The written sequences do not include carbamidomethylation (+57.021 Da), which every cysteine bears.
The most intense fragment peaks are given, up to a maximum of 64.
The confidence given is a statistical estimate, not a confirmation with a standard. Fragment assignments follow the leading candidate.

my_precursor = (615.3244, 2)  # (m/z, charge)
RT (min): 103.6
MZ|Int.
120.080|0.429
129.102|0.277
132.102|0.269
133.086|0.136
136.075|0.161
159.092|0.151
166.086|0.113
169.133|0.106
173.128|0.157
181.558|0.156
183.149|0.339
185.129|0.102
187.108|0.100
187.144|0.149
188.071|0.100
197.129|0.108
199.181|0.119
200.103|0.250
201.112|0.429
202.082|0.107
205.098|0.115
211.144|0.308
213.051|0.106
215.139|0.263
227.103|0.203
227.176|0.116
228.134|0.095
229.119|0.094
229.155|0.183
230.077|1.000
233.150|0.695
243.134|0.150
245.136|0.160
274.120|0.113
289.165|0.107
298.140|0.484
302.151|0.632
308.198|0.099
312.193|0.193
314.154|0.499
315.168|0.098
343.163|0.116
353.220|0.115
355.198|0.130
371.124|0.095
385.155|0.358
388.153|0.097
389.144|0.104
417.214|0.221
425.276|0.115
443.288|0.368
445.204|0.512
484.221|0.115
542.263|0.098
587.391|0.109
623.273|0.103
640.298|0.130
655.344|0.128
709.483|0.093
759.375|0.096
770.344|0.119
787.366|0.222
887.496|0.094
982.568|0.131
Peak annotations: 132.102 = y1 +L; 233.150 = y2 +T; 443.288 = y4 +PI; 887.496 = y8; 230.077 = b2 +DN; 343.163 = b3 +L; 640.298 = b6 +PEA; 787.366 = b7 +F; 215.139 = y2-H2O; 425.276 = y4-H2O; 982.568 = y9-H2O; 213.051 = b2-NH3; 623.273 = b6-NH3; 770.344 = b7-NH3; 202.082 = a2; 315.168 = a3; 759.375 = a7; 298.140 = internal PEA; 312.193 = internal PIT; 542.263 = internal PEAFP; 655.344 = internal PEAFPI; 120.080 = immonium F
Sequences that fit:
1) DNLPEAFPITL (very high, 99%)
PTMs: none
Formula: C57H88N12O18
Calculated mass: 1228.6340 Da
Precursor error: +0.2 ppm
Bonds covered: 6 of 10
Order not fixed by the main ion series: D1-N2, P4-A6, P8-I9

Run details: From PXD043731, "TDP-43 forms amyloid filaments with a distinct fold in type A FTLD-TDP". Sample source (organism): Homo sapiens. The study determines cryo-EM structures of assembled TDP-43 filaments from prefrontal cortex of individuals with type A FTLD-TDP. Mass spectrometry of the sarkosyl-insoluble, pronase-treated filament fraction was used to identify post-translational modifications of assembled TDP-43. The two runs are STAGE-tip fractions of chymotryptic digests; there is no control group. Cleavage enzyme: chymotrypsin. Mass spectrometer Orbitrap Eclipse, fragmentation HCD.